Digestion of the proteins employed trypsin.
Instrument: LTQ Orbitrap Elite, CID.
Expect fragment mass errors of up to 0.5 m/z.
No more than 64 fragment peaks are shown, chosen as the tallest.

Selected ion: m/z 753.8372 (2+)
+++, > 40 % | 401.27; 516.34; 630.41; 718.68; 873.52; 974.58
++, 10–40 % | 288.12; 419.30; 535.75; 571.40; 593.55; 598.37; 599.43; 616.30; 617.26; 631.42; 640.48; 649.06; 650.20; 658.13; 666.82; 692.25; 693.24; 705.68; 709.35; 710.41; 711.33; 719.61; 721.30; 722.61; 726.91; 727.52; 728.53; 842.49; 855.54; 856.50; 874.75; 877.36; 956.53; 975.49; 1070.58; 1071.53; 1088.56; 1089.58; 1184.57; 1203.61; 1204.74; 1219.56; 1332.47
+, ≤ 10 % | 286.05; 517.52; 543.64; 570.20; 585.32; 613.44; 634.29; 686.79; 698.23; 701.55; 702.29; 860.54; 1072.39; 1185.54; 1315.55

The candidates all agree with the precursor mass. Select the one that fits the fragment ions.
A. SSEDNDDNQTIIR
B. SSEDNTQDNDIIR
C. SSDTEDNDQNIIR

SSEDNTQDNDIIR (B).

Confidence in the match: 99%
Annotation: b3-H2O = 286.05, y2 = 288.12, y3 = 401.27, b4 = 419.30, y4 = 516.34, y4 M+1 = 517.52, b6-H2O = 616.30, b6-NH3 = 617.26, y5 = 630.41, y5 M+1 = 631.42, b6 = 634.29, y11^2+ = 666.82, y12^2+ = 710.41, y7-NH3 = 856.50, y7 = 873.52, b8 = 877.36, y8-H2O = 956.53, y8 = 974.58, y8 M+1 = 975.49, y9-H2O = 1070.58, y9-NH3 = 1071.53, y9-NH3 M+1 = 1072.39, y9 = 1088.56, y9 M+1 = 1089.58, y10 = 1203.61, y10 M+1 = 1204.74, b11 = 1219.56, b12-NH3 = 1315.55, b12 or y11 = 1332.47